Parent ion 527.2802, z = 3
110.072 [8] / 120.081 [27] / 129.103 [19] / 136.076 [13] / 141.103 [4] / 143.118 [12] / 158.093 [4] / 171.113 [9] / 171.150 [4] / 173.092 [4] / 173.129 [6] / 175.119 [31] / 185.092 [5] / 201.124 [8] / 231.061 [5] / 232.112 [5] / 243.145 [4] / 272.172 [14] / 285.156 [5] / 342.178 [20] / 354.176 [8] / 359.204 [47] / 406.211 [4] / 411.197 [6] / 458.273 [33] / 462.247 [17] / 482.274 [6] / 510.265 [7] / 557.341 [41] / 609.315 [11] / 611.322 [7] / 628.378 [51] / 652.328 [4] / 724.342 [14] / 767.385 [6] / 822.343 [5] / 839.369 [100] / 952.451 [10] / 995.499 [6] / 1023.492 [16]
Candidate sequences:
1. RAYAFDDIAVVPSR (99%)
Modified residues: none | Theoretical neutral mass: 1578.8154 Da | Precursor mass error: +2.1 ppm | Bonds covered: 9 of 13 | Protein: GuaB3 family IMP dehydrogenase-related protein (OGH68_21810, A0ABY6ID05) | Protein positions: 14-27 | Taxon: Streptomyces peucetius | Measured neutral mass: 1578.819 Da | Stretches of unproven order: R1-A4, P12-S13
Labelled peaks: 175.119 [y1+], 359.204 [y3+], 458.273 [y4+], 557.341 [y5+], 628.378 [y6+], 462.247 [b4+], 609.315 [b5+], 724.342 [b6+], 839.369 [b7+], 952.451 [b8+], 1023.492 [b9+], 611.322 [b11++], 158.093 [y1-NH3+], 342.178 [y3-NH3+], 822.343 [b7-NH3+], 995.499 [a9+], 143.118 [internal AV-CO], 171.113 [internal AV], 185.092 [internal PS], 231.061 [internal DD], 120.081 [Imm-F], 136.076 [Imm-Y]

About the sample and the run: Species of origin: Streptomyces peucetius subsp. caesius. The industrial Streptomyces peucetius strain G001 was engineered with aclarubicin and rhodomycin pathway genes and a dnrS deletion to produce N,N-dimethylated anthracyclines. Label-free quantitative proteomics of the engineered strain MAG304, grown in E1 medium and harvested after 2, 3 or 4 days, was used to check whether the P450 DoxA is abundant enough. The protein sample was treated with trypsin for digestion. Instrument used: Q Exactive HF. Fragmentation used: HCD.